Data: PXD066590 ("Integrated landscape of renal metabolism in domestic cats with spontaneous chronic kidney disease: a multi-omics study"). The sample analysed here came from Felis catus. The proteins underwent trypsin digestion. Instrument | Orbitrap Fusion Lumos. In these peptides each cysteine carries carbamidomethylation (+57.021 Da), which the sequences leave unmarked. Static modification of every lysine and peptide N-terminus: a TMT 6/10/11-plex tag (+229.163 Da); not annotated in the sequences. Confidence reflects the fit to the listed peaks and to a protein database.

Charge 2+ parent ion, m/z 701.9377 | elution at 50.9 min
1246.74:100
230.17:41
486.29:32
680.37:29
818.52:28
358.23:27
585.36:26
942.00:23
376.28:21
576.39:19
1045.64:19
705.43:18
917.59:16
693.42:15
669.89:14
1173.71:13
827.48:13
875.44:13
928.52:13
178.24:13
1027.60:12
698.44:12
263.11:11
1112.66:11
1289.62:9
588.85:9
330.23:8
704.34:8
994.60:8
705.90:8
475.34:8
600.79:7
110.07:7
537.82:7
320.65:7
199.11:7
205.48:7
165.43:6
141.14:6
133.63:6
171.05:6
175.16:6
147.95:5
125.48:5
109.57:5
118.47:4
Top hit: QQVLETVK (prob. 99%)
Chemical formula: C57[13C]8H113N13[15N]2O18
Precursor error: +0.8 ppm
Share of listed intensity explained: 48%
Species: Felis catus
Stretches of unproven order: none
Ion assignments: 376.28: y1 | 475.34: y2 | 576.39: y3 | 705.43: y4 | 818.52: y5 | 917.59: y6 | 1045.64: y7 | 358.23: b1 | 486.29: b2 | 585.36: b3 | 698.44: b4 | 827.48: b5 | 928.52: b6 | 1027.60: b7 | 330.23: a1 | 693.42: prec-17^2 | 230.17: intact tag